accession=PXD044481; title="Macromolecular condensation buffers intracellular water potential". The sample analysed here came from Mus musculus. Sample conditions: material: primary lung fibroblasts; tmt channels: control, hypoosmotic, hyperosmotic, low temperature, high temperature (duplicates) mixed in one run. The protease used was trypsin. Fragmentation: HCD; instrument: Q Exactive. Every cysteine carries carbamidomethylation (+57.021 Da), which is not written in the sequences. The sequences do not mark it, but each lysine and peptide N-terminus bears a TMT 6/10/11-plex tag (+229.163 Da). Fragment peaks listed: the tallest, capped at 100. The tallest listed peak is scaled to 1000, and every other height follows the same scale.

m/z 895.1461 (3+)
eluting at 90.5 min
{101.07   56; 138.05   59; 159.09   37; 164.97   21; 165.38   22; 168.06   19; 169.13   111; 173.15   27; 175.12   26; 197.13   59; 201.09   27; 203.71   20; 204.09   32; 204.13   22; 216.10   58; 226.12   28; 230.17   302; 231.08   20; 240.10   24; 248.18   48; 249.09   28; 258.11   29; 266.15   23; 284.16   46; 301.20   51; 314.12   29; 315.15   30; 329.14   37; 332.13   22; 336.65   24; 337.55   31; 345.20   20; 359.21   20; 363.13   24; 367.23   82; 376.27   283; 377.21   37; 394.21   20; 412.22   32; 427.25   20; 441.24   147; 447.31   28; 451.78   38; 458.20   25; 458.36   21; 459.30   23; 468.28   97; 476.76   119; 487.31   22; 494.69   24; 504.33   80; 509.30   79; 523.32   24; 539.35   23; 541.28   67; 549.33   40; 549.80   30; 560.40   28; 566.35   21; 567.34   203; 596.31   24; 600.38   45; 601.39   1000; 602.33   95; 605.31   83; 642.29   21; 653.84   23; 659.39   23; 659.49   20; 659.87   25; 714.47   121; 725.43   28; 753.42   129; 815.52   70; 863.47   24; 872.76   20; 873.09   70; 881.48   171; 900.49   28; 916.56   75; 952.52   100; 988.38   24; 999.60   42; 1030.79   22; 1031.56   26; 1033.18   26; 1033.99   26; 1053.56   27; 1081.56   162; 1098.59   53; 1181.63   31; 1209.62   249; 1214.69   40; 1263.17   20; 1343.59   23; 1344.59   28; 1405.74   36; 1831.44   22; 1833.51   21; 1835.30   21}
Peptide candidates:
1. HTVWQAEQPVSQM[Oxidation]TTLPQK: 99%
Formula: C113[13C]8H193N29[15N]2O35S; Calculated monoisotopic mass: 2682.4205 Da; From protein: Prostacyclin synthase (Ptgis, O35074); Measured neutral mass: 2682.416 Da; Residues the ladder does not order: S11-M13
Ion assignments: imm(Q) (101.07), imm(W) (159.09), PV-CO internal (169.13), PV internal (197.13), AE internal (201.09), SQ internal (216.10), QP internal (226.12), cleaved tag (230.17), M[Oxidation]T-H2O internal (231.08), EQ-H2O internal (240.10), M[Oxidation]T internal (249.09), EQ internal (258.11), PVS-H2O internal (266.15), PVS internal (284.16), y3^2 (301.20), WQ internal (315.15), QAE internal (329.14), SQM[Oxidation] internal (363.13), b1 (367.23), y1 (376.27), b4^2 (377.21), QPVS internal (412.22), b5^2 (441.24), b2 (468.28), b6^2 (476.76), y2-NH3 (487.31), y2 (504.33), a3 (539.35), b7^2 (541.28), b3-H2O (549.33), b3 (567.34), b8-H2O^2 (596.31), y3 (601.39), b8^2 (605.31), b9^2 (653.84), y4 (714.47), a4 (725.43), b4 (753.42), y5 (815.52), b5-H2O (863.47), b5 (881.48), y6 (916.56), b6 (952.52), y7-CH4SO (999.60), a7 (1053.56), b7 (1081.56), a8 (1181.63), b8 (1209.62), y9-CH4SO (1214.69), b10 (1405.74)